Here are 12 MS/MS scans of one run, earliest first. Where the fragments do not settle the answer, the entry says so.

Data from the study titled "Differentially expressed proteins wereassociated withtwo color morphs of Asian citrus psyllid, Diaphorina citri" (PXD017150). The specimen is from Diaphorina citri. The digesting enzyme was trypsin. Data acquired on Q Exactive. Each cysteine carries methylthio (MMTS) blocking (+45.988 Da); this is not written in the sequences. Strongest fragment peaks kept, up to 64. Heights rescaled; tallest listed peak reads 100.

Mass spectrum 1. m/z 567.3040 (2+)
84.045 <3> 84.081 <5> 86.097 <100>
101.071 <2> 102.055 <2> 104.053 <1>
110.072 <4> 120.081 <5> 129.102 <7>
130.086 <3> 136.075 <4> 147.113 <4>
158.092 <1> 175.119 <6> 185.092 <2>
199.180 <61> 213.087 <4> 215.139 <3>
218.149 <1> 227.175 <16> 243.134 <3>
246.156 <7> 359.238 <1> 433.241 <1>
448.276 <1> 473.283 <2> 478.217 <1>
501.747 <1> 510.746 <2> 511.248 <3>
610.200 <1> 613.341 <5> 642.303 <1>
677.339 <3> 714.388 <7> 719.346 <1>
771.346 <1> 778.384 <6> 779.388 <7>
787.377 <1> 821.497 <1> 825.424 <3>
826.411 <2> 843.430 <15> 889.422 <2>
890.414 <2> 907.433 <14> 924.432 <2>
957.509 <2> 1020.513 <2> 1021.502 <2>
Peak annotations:
175.119 → y1 +R
246.156 → y2 +A
359.238 → y3 +I
473.283 → y4 +N
677.339 → y6 +GM[Oxidation]
778.384 → y7 +T
907.433 → y8 +E
1020.513 → y9 +I
227.175 → b2 +II
158.092 → y1-NH3
613.341 → y6-CH4SO
714.388 → y7-CH4SO
843.430 → y8-CH4SO
889.422 → y8-H2O
199.180 → a2
215.139 → int. IE-CO
243.134 → int. IE
84.045 → immonium E-H2O
86.097 → immonium L/I
102.055 → immonium E
104.053 → immonium M
First choice: IIETGM[Oxidation]NIAR
ID confidence: 99%

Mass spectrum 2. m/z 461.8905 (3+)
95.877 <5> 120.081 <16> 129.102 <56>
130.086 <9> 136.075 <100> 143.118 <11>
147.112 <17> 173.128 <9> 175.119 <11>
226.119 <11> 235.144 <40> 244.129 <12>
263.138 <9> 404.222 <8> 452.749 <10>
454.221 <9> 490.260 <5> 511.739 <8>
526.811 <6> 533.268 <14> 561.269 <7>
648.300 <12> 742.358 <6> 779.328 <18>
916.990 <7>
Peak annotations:
175.119 → y1 +R
404.222 → y4 +ATG
533.268 → y5 +E
648.300 → y6 +D
779.328 → y7 +M
454.221 → y8²⁺ +K
511.739 → y9²⁺ +D
561.269 → y10²⁺ +V
263.138 → b2 +YV
235.144 → a2
244.129 → int. DK
136.075 → immonium Y
First choice: YVVDKMDEATGR
ID confidence: 99%

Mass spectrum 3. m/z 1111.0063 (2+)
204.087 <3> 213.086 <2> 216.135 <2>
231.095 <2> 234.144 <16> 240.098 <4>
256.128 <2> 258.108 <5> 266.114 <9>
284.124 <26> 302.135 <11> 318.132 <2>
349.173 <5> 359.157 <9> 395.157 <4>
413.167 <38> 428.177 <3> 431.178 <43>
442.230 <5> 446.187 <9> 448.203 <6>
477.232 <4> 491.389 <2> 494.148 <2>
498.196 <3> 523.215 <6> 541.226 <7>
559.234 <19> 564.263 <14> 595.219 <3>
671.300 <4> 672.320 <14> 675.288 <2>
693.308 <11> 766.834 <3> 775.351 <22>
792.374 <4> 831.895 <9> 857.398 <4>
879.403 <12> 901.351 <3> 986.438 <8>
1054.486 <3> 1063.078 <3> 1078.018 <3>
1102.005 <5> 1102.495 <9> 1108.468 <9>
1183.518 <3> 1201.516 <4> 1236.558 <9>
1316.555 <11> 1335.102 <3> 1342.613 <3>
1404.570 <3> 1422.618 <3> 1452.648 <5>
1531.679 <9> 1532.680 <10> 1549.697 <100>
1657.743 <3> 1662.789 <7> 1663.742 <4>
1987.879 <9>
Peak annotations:
234.144 → y2 +SK
349.173 → y3 +D
477.232 → y4 +Q
564.263 → y5 +S
693.308 → y6 +E
792.374 → y7 +V
879.403 → y8 +S
1108.468 → y10 +ND
1236.558 → y11 +K
1452.648 → y13 +SE
1549.697 → y14 +P
775.351 → y14²⁺
1662.789 → y15 +I
831.895 → y15²⁺
1054.486 → y19²⁺
302.135 → b3 +[Acetyl]-AST
431.178 → b4 +E
559.234 → b5 +Q
672.320 → b6 +I
1342.613 → b12
1657.743 → b15 +SVE
1987.879 → b18 +SQD
216.135 → y2-H2O
675.288 → y6-H2O
1531.679 → y14-H2O
1532.680 → y14-NH3
766.834 → y14-NH3²⁺
284.124 → b3-H2O
413.167 → b4-H2O
541.226 → b5-H2O
1102.005 → precursor-H2O²⁺
1102.495 → precursor-NH3²⁺
213.086 → int. TE-H2O
231.095 → int. TE
240.098 → int. EQ-H2O
258.108 → int. EQ
318.132 → int. STE
359.157 → int. TEQ
442.230 → int. PSEK
446.187 → int. STEQ
671.300 → int. PSEKND
First choice: [Acetyl]-ASTEQIPSEKNDSVESQDSK
ID confidence: 99%

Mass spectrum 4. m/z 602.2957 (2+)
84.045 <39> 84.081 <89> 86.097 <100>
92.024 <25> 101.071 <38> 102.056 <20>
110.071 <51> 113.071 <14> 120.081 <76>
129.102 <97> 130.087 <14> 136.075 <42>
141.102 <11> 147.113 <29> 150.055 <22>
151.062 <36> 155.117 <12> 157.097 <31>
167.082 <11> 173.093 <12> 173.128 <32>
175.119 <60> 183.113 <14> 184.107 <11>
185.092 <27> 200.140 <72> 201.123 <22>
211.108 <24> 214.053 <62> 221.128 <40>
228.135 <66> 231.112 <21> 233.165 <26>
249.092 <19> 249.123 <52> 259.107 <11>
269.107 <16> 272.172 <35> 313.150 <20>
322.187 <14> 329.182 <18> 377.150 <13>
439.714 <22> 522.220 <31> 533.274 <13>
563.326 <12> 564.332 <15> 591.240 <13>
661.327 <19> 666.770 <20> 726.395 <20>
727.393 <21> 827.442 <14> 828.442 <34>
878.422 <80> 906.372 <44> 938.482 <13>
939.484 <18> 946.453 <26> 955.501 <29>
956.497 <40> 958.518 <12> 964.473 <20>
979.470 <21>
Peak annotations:
175.119 → y1 +R
322.187 → y2 +F
563.326 → y5 +AAV
726.395 → y6 +Y
827.442 → y7 +T
955.501 → y8 +Q
249.092 → b2 +TM[Oxidation]
377.150 → b3 +Q
938.482 → y8-NH3
185.092 → b2-CH4SO
313.150 → b3-CH4SO
84.045 → immonium Q-NH3
101.071 → immonium Q
120.081 → immonium F
136.075 → immonium Y
First choice: TM[Oxidation]QTYAAVFR
ID confidence: 99%

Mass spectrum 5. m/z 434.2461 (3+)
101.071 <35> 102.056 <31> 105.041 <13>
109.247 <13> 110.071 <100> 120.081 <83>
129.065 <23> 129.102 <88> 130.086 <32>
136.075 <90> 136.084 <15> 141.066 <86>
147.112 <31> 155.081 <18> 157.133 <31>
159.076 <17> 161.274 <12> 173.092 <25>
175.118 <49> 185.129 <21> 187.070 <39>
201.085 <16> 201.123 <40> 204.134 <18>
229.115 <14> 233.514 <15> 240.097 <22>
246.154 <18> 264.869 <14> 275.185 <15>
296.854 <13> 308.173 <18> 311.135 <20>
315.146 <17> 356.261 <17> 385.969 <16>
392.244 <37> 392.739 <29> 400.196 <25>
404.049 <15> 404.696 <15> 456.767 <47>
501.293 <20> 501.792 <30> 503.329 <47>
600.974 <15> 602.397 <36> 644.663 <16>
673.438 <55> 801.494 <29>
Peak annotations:
175.118 → y1 +R
503.329 → y4 +SKI
602.397 → y5 +V
673.438 → y6 +A
801.494 → y7 +Q
501.293 → y9²⁺ +AE
187.070 → b2 +AD
392.244 → y7-H2O²⁺
392.739 → y7-NH3²⁺
456.767 → y8-H2O²⁺
159.076 → a2
101.071 → immonium Q
102.056 → immonium E
First choice: ADLAEQAVSKIR
ID confidence: 99%

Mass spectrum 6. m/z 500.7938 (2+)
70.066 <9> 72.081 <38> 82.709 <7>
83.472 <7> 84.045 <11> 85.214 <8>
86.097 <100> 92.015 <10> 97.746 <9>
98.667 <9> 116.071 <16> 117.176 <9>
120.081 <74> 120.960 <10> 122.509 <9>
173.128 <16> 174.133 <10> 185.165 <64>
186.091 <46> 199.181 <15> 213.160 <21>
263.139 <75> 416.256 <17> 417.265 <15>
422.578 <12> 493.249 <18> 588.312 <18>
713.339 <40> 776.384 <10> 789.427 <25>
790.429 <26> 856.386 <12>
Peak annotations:
416.256 → y3 +QIR
213.160 → b2 +VL
185.165 → a2
72.081 → immonium V
84.045 → immonium E-H2O
86.097 → immonium L/I
First choice: VLKEDQIR
ID confidence: 85%

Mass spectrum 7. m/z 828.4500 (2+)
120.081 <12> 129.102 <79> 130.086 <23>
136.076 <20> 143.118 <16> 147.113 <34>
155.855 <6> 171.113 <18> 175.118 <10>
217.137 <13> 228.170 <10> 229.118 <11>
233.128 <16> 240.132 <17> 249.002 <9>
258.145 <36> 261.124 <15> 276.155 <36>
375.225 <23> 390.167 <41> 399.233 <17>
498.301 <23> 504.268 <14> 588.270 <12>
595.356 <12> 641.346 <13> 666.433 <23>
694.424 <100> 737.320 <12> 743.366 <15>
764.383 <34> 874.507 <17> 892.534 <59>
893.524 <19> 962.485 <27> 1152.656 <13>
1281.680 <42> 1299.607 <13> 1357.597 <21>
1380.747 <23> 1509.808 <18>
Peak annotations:
147.113 → y1 +K
276.155 → y2 +E
375.225 → y3 +V
504.268 → y4 +E
764.383 → y6 +PY
962.485 → y8 +PT
399.233 → b3 +RIE
498.301 → b4 +V
595.356 → b5 +P
694.424 → b6 +V
892.534 → b8 +PT
1152.656 → b10 +PY
1281.680 → b11 +E
641.346 → b11²⁺
1380.747 → b12 +V
1509.808 → b13 +E
129.102 → y1-H2O
130.086 → y1-NH3
258.145 → y2-H2O
874.507 → b8-H2O
666.433 → a6
229.118 → int. EV
233.128 → int. PY-CO
261.124 → int. PY
390.167 → int. PYE
588.270 → int. PTPYE
136.076 → immonium Y
First choice: RIEVPVPTPYEVEK
ID confidence: 90%

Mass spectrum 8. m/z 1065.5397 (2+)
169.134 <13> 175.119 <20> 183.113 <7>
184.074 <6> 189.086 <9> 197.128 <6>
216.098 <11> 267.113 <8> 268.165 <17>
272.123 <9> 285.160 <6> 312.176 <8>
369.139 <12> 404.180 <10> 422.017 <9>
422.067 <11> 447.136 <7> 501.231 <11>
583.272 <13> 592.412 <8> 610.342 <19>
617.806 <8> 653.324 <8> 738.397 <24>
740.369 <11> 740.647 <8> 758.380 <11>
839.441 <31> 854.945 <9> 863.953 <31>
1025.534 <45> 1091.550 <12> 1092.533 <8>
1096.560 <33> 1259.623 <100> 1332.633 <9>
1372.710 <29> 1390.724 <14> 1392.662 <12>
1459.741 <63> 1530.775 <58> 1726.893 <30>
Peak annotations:
175.119 → y1 +R
312.176 → y2 +H
610.342 → y5 +GLQ
738.397 → y6 +Q
839.441 → y7 +T
1025.534 → y8 +W
1096.560 → y9 +A
1259.623 → y10 +Y
1372.710 → y11 +I
1459.741 → y12 +S
1530.775 → y13 +A
1726.893 → y15 +PV
863.953 → y15²⁺
189.086 → b2 +TS
404.180 → b4 +TN
501.231 → b5 +P
1392.662 → b13
854.945 → y15-H2O²⁺
272.123 → b3-H2O
583.272 → b6-NH3
653.324 → b7-H2O
169.134 → int. PV-CO
197.128 → int. PV
216.098 → int. TN
268.165 → int. PVA
First choice: TSTNPVASIYAWTQGLQHR
ID confidence: 99%

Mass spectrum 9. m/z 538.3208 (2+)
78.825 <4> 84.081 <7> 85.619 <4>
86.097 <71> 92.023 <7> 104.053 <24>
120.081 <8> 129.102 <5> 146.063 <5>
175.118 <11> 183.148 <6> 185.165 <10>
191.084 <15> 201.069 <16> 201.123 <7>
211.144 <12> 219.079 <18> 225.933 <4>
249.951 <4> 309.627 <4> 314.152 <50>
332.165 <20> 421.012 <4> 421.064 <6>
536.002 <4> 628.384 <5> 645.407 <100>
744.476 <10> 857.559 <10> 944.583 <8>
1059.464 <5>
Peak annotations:
175.118 → y1 +R
645.407 → y5
744.476 → y6 +V
857.559 → y7 +L
944.583 → y8 +S
219.079 → b2 +MS
332.165 → b3 +L
628.384 → y5-NH3
201.069 → b2-H2O
314.152 → b3-H2O
191.084 → a2
183.148 → int. PL-CO
201.123 → int. SL
211.144 → int. PL
86.097 → immonium L/I
104.053 → immonium M
120.081 → immonium F
First choice: MSLVPLLFR
ID confidence: 99%

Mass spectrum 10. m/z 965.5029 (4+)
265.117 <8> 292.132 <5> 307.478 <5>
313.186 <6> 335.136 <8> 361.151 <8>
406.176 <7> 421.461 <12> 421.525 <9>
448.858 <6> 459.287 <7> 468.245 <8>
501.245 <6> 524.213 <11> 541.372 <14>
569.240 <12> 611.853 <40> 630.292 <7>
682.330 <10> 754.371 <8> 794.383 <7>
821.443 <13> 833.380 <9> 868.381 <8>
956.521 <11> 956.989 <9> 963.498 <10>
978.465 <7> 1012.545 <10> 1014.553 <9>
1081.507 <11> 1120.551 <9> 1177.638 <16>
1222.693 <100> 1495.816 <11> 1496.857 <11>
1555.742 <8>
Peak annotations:
541.372 → y5
1012.545 → y9
1222.693 → y11 +PL
611.853 → y11²⁺
1495.816 → y14 +SSV
292.132 → b3 +SFG
406.176 → b4 +N
569.240 → b5 +Y
682.330 → b6 +L
978.465 → b9-NH3
265.117 → int. YT
335.136 → int. GNY
First choice: SFGNYLVDVDGNHILDVYTQISSVPLGYNHPALLK
ID confidence: 60%

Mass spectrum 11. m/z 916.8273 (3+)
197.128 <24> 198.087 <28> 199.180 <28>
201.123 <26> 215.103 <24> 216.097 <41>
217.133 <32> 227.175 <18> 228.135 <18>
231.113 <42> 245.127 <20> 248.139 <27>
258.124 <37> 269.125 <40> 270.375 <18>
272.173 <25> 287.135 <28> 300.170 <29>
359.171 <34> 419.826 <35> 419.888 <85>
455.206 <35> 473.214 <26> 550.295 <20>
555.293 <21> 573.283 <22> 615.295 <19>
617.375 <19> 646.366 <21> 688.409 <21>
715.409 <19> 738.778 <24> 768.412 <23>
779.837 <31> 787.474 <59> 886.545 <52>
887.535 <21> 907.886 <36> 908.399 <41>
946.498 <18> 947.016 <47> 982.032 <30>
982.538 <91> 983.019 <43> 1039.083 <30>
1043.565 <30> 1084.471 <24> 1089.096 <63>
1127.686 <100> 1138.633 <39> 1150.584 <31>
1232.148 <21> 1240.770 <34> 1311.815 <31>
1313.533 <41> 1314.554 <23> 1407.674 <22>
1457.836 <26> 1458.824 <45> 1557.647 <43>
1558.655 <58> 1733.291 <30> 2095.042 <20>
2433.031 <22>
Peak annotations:
617.375 → y5
688.409 → y6 +A
787.474 → y7 +V
886.545 → y8 +V
1127.686 → y11 +GAL
1240.770 → y12 +L
1311.815 → y13 +A
982.032 → y19²⁺
1089.096 → y21²⁺ +TL
1138.633 → y22²⁺ +V
216.097 → b3 +GGT
287.135 → b4 +A
473.214 → b5 +W
1457.836 → y14-NH3
198.087 → b3-H2O
269.125 → b4-H2O
455.206 → b5-H2O
359.171 → int. TAW
First choice: GGTAWVTLATNDSYALGALVVANSLKR
ID confidence: 99%

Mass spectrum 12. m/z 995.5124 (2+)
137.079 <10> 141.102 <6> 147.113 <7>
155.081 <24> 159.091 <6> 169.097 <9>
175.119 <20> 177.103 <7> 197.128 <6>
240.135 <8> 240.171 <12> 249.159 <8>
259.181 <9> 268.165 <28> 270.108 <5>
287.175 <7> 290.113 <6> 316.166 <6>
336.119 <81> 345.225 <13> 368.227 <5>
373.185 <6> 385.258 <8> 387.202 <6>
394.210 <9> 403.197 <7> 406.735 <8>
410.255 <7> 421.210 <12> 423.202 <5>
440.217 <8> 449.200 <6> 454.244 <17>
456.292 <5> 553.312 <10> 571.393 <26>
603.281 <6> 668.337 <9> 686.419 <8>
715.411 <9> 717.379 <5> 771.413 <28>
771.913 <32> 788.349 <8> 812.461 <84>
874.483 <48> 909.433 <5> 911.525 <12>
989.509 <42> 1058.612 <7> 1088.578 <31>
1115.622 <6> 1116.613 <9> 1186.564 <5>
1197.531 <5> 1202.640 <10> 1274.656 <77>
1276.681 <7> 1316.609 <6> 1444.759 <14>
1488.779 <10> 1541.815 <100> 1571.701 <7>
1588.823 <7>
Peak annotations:
175.119 → y1 +R
345.225 → y3 +AV
571.393 → y5 +IL
686.419 → y6 +D
874.483 → y8 +GM
989.509 → y9 +D
1088.578 → y10 +V
1274.656 → y11 +W
1444.759 → y13 +GI
1541.815 → y14 +P
771.413 → y14²⁺
336.119 → b3 +GDY
449.200 → b4 +I
603.281 → b6 +PG
421.210 → a4
155.081 → int. PG
268.165 → int. IPG
454.244 → int. PGIW
553.312 → int. PGIWV
668.337 → int. PGIWVD
159.091 → immonium W
771.913 → y14²⁺ isotope
First choice: GDYIPGIWVDGMDILAVR
ID confidence: 99%